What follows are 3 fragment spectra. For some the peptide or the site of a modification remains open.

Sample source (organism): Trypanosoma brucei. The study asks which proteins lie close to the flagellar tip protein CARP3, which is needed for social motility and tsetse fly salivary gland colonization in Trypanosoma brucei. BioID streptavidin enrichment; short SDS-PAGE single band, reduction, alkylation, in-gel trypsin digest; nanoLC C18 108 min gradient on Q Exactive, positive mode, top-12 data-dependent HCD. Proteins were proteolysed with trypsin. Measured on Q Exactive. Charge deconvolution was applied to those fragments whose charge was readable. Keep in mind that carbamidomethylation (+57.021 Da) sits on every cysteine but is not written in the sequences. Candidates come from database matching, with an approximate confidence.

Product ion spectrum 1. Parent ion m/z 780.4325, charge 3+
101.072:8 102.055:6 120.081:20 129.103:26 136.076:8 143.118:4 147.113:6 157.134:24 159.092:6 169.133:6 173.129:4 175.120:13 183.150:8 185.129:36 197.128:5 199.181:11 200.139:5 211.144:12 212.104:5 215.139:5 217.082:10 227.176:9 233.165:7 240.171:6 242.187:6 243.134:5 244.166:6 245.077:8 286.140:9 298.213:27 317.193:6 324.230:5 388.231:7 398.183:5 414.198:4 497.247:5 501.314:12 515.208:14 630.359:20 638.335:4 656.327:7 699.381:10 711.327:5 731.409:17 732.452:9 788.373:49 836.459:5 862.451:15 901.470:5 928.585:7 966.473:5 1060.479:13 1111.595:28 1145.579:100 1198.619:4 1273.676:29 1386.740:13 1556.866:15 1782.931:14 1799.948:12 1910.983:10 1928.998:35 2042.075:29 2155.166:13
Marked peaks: y1 175.12 | y7 731.41 | y8 862.45 | y10 1145.58 | y11 1273.68 | y14 1556.87 | y15 2+ 836.46 | y16 1799.95 | y17 1929.00 | y18 2042.08 | y19 2155.17 | b2 185.13 | b3 298.21 | y16-NH3 1782.93 | y17-H2O 1910.98 | a2 157.13 | LL-CO internal 199.18 | LE-CO internal 215.14 | LL internal 227.18 | IK internal 242.19 | LE internal 243.13 | DGI internal 286.14 | QDGI internal 414.20 | Q immonium 101.07 | E immonium 102.06 | W immonium 159.09
Sequence: ALLLEQDGIIKPWMGGEISLR 99%
Elemental formula: C106H175N27O30S
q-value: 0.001
Organism: Escherichia coli
Precursor neutral mass: 2338.276 Da

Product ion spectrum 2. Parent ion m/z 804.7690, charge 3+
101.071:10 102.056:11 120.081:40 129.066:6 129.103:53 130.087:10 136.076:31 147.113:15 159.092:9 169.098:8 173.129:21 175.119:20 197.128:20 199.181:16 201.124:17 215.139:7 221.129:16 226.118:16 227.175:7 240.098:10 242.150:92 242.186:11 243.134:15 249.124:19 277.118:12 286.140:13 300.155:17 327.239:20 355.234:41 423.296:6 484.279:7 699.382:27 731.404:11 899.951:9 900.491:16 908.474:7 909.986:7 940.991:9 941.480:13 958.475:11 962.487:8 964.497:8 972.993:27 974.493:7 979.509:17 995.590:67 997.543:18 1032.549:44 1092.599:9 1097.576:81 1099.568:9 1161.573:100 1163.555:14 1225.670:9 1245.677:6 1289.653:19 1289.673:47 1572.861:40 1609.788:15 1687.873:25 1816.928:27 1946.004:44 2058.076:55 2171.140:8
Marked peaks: y1 175.12 | y7 731.40 | y10 1161.57 | y11 1289.67 | y14 1572.86 | y15 1687.87 | y16 2+ 908.47 | y17 2+ 972.99 | y18 2058.08 | y19 2171.14 | b2 129.07 | b3 242.15 | b4 355.23 | y10-CH4SO 1097.58 | y11-CH4SO 1225.67 | y16-NH3 2+ 899.95 | y17-CH4SO 2+ 940.99 | a2 101.07 | a4 327.24 | DGI internal 286.14 | GEI internal 300.16 | LLEQ internal 484.28 | E immonium 102.06 | W immonium 159.09
Sequence: GALLLEQDGIIKPWM[+15.9949]GGEISLR 95%
Elemental formula: C108H178N28O32S
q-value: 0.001
Organism: Escherichia coli
Precursor neutral mass: 2411.285 Da

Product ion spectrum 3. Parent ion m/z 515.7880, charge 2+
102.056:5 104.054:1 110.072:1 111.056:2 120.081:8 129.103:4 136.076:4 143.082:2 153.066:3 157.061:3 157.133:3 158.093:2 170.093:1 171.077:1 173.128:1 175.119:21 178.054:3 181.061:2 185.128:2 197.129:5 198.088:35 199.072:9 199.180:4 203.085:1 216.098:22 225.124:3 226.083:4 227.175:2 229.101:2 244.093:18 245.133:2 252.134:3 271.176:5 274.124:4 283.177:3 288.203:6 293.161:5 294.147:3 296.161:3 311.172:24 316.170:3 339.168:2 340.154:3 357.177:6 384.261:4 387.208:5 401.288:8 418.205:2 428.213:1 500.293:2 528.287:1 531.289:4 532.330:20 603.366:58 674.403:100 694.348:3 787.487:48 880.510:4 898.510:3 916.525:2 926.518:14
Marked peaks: y1 175.12 | y2 288.20 | y3 401.29 | y4 532.33 | y5 603.37 | y6 674.40 | y7 787.49 | y8 916.53 | b2 244.09 | b3 357.18 | b4 428.21 | y1-NH3 158.09 | y2-NH3 271.18 | y3-NH3 384.26 | b2-H2O 226.08 | b3-H2O 339.17 | b3-NH3 340.15 | a2 216.10 | AA internal 143.08 | LA-CO internal 157.13 | LA internal 185.13 | LI-CO internal 199.18 | AM internal 203.09 | LI internal 227.18 | ML internal 245.13 | AAM internal 274.12 | AML internal 316.17 | LAAM internal 387.21 | M immonium 104.05
Sequence: NT[+27.9949]LAAMLIR 70%; alternatively [+27.9949]-NTLAAMLIR 20%
The peaks do not settle the modification site.
Organism: Escherichia coli
Precursor neutral mass: 1029.561 Da